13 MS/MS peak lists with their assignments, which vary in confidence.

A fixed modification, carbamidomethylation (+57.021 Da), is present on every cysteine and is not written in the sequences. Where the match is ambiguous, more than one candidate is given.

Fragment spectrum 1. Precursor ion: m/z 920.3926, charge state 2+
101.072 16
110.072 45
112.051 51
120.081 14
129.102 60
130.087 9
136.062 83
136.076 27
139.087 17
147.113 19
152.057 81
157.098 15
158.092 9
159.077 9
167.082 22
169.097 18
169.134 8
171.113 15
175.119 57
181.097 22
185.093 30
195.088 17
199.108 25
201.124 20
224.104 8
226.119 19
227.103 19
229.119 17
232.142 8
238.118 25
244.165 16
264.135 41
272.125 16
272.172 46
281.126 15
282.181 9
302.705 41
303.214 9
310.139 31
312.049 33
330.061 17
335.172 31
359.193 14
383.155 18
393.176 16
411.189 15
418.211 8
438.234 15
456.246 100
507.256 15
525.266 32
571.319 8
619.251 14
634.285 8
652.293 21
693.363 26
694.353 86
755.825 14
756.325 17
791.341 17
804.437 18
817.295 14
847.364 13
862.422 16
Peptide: KDPPQTT(+79.97)EDENDSRK
Reliability: 10%
Alternative assignments: KDPPQT(+79.97)TEDENDSRK [10%]; KDPPQTTEDENDS(+79.97)RK [10%]
Interpreted peaks under the best match:
immonium Q 101.072
y1-H2O 129.102
y1-NH3 130.087
y1 147.113
b2-H2O 226.119
b2-NH3 227.103
y2 303.214
b4 438.234

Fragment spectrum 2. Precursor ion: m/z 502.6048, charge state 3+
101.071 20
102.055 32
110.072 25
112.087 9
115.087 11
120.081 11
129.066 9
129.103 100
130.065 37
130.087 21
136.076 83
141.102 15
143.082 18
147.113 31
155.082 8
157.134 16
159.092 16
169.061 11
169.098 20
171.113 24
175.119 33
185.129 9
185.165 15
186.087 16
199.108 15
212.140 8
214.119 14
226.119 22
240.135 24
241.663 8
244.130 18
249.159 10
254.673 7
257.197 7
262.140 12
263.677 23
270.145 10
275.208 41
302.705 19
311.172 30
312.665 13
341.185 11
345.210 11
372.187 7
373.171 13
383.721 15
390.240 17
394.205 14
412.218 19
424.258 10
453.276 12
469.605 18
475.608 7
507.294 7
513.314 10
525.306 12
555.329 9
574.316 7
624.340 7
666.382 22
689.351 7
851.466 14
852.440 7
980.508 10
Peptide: TPAAAIEGQYIDKK with an M+1 precursor
Reliability: 90%
Order taken from the database: T1-P2, G8-Q9, Y10-I11
Interpreted peaks:
immonium Q 101.071
immonium E 102.055
y1-H2O 129.103
y1-NH3 130.087
immonium Y 136.076
y1 147.113
a2 171.113
b2 199.108
internal-AAA 214.119
internal-PAA 240.135
y2-H2O 257.197
b3 270.145
y2 275.208
internal-PAAA 311.172
b4 341.185
y3 390.240
b5-H2O 394.205
b5 412.218
internal-PAAAI 424.258
b6-H2O 507.294
b6 525.306
y5 666.382
y7 851.466
y8 980.508

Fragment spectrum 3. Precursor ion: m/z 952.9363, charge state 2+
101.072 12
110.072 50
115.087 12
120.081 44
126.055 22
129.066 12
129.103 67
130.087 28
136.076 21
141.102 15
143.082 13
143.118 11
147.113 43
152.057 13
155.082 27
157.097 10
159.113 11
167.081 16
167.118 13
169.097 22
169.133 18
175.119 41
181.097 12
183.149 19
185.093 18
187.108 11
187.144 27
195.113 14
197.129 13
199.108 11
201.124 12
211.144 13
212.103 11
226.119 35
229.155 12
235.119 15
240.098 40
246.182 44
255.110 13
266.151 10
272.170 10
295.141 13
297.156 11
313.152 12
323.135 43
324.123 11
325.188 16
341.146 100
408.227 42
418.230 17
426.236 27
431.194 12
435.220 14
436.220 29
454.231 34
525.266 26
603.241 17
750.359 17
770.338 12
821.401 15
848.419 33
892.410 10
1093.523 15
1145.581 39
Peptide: unassigned

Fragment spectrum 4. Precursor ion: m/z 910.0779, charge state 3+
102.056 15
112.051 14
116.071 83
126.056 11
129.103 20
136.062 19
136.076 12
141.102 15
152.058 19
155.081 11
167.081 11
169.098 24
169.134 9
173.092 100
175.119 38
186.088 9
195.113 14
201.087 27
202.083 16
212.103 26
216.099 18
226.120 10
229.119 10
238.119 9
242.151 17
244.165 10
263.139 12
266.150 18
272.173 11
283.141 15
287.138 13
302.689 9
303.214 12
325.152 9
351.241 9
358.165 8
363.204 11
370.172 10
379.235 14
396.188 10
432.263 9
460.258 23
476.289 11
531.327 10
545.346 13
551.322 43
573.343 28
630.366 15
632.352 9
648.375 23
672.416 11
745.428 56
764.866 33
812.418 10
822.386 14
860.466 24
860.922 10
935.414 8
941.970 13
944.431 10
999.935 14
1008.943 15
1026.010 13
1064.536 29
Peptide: TAEELEKAFLAS(+79.97)EAY(+79.97)QDVLADVR
Reliability: 25%
Alternative assignments: T(+79.97)AEELEKAFLAS(+79.97)EAYQDVLADVR [5%]; T(+79.97)AEELEKAFLASEAY(+79.97)QDVLADVR [5%]
Interpreted peaks under the best match:
immonium E 102.056
immonium Y 136.076
b2-H2O 155.081
b2 173.092
y1 175.119
y3^2+ 195.113
y4 460.258
y5 573.343
y6 672.416

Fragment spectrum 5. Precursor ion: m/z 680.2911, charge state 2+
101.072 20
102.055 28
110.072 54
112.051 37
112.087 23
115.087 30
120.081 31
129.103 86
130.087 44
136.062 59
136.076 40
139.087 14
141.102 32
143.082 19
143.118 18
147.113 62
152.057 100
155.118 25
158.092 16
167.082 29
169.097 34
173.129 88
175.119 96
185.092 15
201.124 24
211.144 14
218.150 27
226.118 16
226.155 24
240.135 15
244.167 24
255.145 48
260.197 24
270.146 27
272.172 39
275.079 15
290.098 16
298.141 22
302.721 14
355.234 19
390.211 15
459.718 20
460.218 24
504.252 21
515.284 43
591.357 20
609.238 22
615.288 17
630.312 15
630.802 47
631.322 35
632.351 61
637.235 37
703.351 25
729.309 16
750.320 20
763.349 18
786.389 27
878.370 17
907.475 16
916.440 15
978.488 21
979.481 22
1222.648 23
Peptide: no reliable match

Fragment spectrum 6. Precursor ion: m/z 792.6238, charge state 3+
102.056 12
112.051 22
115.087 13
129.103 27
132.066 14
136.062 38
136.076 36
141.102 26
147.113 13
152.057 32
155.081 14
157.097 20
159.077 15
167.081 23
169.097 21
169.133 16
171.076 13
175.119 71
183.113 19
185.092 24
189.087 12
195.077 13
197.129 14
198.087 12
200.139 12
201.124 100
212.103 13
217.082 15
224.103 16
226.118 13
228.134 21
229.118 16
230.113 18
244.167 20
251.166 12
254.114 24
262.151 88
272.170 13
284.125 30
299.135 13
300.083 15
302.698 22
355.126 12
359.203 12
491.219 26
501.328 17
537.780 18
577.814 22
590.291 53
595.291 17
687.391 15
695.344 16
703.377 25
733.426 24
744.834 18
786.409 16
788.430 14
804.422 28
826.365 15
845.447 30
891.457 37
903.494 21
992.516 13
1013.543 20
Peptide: unassigned

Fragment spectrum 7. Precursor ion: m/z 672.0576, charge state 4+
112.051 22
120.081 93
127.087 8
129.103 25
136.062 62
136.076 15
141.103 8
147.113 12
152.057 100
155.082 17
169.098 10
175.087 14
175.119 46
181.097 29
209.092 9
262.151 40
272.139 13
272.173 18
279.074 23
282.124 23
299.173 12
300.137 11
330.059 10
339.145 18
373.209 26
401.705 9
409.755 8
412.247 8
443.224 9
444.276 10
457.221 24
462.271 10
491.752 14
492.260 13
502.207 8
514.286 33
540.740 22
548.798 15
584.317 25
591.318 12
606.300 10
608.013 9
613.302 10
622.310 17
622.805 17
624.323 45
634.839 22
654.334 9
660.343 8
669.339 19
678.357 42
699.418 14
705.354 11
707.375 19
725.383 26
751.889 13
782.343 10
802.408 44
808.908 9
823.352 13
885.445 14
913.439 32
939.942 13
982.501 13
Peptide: none found

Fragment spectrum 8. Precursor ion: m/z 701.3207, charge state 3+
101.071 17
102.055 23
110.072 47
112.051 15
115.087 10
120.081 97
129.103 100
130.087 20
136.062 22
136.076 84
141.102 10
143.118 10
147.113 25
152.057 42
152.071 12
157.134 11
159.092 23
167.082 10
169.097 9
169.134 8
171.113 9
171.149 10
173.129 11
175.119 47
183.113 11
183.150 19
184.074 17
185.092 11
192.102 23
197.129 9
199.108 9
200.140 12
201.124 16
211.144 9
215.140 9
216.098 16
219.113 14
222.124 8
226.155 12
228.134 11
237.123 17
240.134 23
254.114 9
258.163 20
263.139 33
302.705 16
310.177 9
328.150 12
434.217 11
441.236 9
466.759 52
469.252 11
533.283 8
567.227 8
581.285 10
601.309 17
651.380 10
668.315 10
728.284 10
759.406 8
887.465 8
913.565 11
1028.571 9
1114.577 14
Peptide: S(+79.97)PSAFGMPTVDPYFRPPR
Reliability: 35%
Alternative assignments: SPS(+79.97)AFGMPTVDPYFRPPR [10%]
Interpreted peaks under the best match:
immonium F 120.081
immonium Y 136.076
b2-H3PO4 167.082
y1 175.119
b3-H3PO4 254.114
y7^2+ 466.759

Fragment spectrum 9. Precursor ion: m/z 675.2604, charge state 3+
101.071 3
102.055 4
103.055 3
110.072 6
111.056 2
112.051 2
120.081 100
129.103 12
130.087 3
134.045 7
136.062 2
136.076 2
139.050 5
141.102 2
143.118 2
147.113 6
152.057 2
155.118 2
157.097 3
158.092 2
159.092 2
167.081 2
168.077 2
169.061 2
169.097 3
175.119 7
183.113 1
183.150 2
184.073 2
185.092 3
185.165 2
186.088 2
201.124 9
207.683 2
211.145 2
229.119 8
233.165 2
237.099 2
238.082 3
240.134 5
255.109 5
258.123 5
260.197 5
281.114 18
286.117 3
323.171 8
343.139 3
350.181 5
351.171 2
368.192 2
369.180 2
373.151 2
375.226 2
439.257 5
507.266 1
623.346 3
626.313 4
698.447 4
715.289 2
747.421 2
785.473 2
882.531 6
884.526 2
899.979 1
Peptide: unknown

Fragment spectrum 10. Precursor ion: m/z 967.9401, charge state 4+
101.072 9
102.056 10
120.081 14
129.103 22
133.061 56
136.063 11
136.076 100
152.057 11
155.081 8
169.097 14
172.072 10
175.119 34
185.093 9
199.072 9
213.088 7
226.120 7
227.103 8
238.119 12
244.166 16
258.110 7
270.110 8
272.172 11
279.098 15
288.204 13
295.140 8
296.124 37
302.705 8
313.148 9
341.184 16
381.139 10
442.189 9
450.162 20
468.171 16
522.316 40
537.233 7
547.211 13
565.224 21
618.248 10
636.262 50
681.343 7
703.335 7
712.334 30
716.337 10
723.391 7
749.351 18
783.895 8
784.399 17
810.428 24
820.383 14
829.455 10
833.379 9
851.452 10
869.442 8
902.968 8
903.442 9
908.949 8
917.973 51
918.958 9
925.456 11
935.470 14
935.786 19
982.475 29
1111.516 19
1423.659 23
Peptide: no peptide assigned

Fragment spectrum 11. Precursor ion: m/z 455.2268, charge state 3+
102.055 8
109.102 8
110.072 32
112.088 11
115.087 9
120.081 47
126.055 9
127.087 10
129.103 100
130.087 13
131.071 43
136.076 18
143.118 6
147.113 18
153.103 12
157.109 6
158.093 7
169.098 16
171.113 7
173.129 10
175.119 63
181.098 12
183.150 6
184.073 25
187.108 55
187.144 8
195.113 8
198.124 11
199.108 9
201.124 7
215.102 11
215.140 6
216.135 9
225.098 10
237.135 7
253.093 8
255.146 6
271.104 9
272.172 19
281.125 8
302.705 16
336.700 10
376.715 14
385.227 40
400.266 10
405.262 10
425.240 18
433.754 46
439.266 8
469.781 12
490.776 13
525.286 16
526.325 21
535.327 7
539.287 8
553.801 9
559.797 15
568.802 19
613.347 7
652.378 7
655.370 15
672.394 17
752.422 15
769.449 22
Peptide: unidentified

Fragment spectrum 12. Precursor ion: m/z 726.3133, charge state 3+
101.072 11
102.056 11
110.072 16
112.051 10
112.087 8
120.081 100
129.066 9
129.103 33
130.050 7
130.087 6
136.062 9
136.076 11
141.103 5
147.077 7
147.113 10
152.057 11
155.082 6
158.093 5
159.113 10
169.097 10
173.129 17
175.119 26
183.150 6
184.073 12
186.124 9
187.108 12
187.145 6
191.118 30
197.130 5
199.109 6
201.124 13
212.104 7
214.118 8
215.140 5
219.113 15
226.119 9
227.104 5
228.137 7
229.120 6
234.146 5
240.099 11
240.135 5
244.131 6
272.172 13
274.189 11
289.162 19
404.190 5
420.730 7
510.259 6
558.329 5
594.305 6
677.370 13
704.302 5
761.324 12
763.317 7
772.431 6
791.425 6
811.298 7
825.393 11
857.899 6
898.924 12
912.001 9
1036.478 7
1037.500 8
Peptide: AFFGAVRPGT(+79.97)AGGM(+15.99)GGGGEDGGR
Reliability: 85%
Precursor error: +1.1 ppm | Taxon: Neurospora crassa | Order taken from the database: A1-F2, F3-M14, G16-E19
Interpreted peaks:
immonium E 102.056
immonium R-NH3 112.087
immonium F 120.081
y1-NH3 158.093
y1 175.119
a2 191.118
b2 219.113
internal-GAV 228.137
y3 289.162
y4 404.190
y8 704.302
y9 761.324

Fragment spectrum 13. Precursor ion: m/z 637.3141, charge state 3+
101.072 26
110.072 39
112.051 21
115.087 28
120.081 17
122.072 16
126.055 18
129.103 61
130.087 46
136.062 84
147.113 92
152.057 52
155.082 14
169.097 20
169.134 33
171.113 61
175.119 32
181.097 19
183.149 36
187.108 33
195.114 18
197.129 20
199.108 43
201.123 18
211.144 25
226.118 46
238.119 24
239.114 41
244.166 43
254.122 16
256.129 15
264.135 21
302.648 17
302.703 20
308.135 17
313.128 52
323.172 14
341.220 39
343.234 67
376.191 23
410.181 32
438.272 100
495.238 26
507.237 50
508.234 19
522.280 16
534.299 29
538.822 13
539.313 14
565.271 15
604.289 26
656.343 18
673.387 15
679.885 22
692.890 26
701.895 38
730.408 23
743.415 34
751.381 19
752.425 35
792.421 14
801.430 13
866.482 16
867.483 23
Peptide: unknown

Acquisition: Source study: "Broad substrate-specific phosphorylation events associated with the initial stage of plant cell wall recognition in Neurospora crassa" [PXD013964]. In terms of species, the sample is from Neurospora crassa. Proteolytic enzyme: trypsin. Note that the instrument was Q Exactive.